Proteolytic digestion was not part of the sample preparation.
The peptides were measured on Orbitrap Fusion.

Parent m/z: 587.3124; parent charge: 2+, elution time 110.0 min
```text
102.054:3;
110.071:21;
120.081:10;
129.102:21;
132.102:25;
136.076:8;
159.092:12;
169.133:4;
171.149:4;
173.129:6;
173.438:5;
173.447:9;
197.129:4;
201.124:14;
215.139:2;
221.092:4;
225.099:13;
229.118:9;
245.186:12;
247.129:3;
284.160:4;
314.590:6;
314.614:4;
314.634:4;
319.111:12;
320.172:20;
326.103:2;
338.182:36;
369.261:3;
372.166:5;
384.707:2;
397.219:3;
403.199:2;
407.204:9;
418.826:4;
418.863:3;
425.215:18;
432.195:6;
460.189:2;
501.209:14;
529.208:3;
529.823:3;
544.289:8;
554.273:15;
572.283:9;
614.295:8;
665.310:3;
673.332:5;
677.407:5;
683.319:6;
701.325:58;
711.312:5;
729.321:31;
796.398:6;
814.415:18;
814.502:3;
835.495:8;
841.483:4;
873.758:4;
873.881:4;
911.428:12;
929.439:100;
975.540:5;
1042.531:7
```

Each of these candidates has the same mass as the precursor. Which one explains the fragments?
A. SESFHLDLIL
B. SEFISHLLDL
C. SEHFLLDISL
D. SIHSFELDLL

D, i.e. SIHSFELDLL.

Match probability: 0.99
Peak identities: Imm-E 102.054 | Imm-H 110.071 | Imm-F 120.081 | y1 132.102 | a2 173.129 | b2 201.124 | HS internal 225.099 | LD internal 229.118 | y2 245.186 | b3-H2O 320.172 | b3 338.182 | HSF internal 372.166 | a4 397.219 | b4-H2O 407.204 | b4 425.215 | HSFE internal 501.209 | a5 544.289 | b5-H2O 554.273 | b5 572.283 | a6 673.332 | b6-H2O 683.319 | b6 701.325 | b7-H2O 796.398 | b7 814.415 | b8-H2O 911.428 | b8 929.439 | b9 1042.531